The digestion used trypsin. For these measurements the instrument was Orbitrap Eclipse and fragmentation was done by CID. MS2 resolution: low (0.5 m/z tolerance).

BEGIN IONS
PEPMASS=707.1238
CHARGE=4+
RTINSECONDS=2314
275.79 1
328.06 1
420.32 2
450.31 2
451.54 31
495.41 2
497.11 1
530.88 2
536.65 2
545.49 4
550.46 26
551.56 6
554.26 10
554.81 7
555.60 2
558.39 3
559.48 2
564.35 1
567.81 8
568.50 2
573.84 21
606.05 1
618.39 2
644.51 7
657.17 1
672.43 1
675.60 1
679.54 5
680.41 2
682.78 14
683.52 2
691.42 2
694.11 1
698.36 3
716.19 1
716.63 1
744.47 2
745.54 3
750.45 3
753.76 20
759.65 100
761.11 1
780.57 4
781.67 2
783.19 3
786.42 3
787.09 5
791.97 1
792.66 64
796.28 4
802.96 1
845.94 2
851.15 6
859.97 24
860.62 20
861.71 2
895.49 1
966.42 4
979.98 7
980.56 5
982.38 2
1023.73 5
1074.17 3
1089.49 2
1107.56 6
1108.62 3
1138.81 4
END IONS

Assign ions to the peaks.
[(451.54, "y1 +K[TMTpro]"), (550.46, "y2 +V"), (679.54, "y3 +E"), (780.57, "y4 +T"), (1107.56, "y7 +PDD"), (554.26, "y7 2+"), (618.39, "y8 2+ +Q"), (745.54, "b8 2+"), (859.97, "b10 2+ +TQ"), (573.84, "b10 3+"), (1023.73, "b13 2+ +PDD"), (682.78, "b13 3+"), (1074.17, "b14 2+ +T"), (1138.81, "b15 2+ +E"), (759.65, "b15 3+"), (792.66, "b16 3+ +V"), (851.15, "b10-H2O 2+"), (567.81, "b10-H2O 3+"), (551.56, "y2 iso1"), (680.41, "y3 iso1"), (781.67, "y4 iso1"), (1108.62, "y7 iso1")]

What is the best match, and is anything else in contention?
[TMTpro]-DK[TMTpro]HEGQGETQPDDTEVK[TMTpro]
P(correct): 0.99

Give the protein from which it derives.
Sodium/potassium/calcium exchanger 1 (Slc24a1, Q91WD8), residues 850 to 866.